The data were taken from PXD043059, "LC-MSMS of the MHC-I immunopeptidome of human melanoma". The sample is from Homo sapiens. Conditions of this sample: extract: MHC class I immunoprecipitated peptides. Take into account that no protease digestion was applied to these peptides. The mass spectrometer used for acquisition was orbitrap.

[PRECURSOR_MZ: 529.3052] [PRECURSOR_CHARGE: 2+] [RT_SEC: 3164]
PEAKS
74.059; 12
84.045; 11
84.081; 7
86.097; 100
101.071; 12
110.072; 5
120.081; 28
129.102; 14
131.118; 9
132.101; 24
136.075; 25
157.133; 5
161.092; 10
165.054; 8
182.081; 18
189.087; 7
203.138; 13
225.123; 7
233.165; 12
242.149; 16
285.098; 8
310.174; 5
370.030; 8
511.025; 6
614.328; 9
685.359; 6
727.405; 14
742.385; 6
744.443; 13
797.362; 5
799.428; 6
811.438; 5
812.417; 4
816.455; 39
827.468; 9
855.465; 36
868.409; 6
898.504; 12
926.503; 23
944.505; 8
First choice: IQVRETQAL [highly likely, 90%]; alternatively IQQRTDIAL [less likely, 10%]
Another sequence also explains some of the peaks.
PTMs: none
Matched intensity: 60%
Bond coverage: 5 of 8
Protein match: Eukaryotic initiation factor 4A-III (EIF4A3, P38919)
Taxon: Homo sapiens
Precursor neutral mass: 1056.596 Da
Residues whose order the peaks leave open: V3-T6
Explained peaks for the leading candidate: 132.10 y1, 203.14 y2, 816.46 y7, 944.51 y8, 242.15 b2, 727.41 b6, 855.47 b7, 926.50 b8, 799.43 y7-NH3, 225.12 b2-NH3, 827.47 a7, 898.50 a8, 74.06 imm. T, 84.05 imm. E-H2O, 86.10 imm. L/I, 101.07 imm. Q